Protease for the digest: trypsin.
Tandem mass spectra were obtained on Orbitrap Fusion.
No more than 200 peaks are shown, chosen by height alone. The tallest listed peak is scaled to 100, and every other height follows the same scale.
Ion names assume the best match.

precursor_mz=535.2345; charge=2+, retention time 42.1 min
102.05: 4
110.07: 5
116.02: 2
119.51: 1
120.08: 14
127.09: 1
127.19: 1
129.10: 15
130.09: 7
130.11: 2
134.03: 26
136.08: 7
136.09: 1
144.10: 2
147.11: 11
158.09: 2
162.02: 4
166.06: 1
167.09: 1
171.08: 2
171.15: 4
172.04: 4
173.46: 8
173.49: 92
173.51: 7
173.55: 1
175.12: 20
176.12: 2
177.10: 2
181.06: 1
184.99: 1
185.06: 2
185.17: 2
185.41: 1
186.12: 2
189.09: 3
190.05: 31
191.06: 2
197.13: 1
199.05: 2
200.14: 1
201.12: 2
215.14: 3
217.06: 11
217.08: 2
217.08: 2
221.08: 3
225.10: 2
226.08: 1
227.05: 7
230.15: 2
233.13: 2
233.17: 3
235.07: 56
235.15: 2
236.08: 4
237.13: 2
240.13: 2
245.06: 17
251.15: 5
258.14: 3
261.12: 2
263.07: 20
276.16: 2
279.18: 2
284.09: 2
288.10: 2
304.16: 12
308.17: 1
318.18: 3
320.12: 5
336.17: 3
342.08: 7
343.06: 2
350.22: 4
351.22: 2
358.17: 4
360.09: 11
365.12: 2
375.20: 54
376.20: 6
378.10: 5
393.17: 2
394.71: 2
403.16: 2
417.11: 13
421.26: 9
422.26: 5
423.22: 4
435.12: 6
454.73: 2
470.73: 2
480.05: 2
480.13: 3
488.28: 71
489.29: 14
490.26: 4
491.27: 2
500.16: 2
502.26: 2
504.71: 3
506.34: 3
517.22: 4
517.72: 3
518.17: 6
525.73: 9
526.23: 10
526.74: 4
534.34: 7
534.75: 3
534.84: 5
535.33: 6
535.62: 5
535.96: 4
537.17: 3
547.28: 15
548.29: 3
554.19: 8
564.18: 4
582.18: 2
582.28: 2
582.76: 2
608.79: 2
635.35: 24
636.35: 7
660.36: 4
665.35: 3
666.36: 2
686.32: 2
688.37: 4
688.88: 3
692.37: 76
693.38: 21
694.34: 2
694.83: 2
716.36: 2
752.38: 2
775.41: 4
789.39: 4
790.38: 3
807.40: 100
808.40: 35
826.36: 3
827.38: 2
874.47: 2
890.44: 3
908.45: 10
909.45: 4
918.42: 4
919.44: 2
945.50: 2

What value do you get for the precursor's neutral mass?
M = (m/z − 1.00728) × 2 = 1068.454 Da.

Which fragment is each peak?
y(1) = 175.12, y(2) = 304.16, y(3) = 375.20, y(4) = 488.28, y(5) = 635.35, y(5)^2 = 318.18, y(6) = 692.37, y(7) = 807.40, y(8) = 908.45, y(8)^2 = 454.73, b(2) = 263.07, b(3) = 378.10, b(4) = 435.12, b(5) = 582.18, y(1)-NH3 = 158.09, y(3)-NH3 = 358.17, y(7)-H2O = 789.39, y(8)-H2O = 890.44, b(2)-H2O = 245.06, b(3)-H2O = 360.09, b(4)-H2O = 417.11, b(5)-H2O = 564.18, a(1) = 134.03, a(2) = 235.07, a(5) = 554.19, precursor-H2O^2 = 526.23, internal TD-CO = 189.09, internal TD = 217.08, internal DGF = 320.12, E immonium = 102.05, F immonium = 120.08, y(1) M+1 = 176.12, a(2) M+1 = 236.08, y(3) M+1 = 376.20, y(4) M+1 = 489.29, precursor-H2O^2 M+1 = 526.74, y(5) M+1 = 636.35, y(6) M+1 = 693.38, y(7) M+1 = 808.40, y(8) M+1 = 909.45

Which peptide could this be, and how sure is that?
C[Carboxymethyl]TDGFIAER [99%]
Probable second peptide in the scan: TKPYIQVDIGGGQTK/3 at m/z 535.63, with y(1) = 147.11, b(2) = 230.15, y(5) = 490.26, y(6) = 547.28, y(7) = 660.36, y(9) = 874.47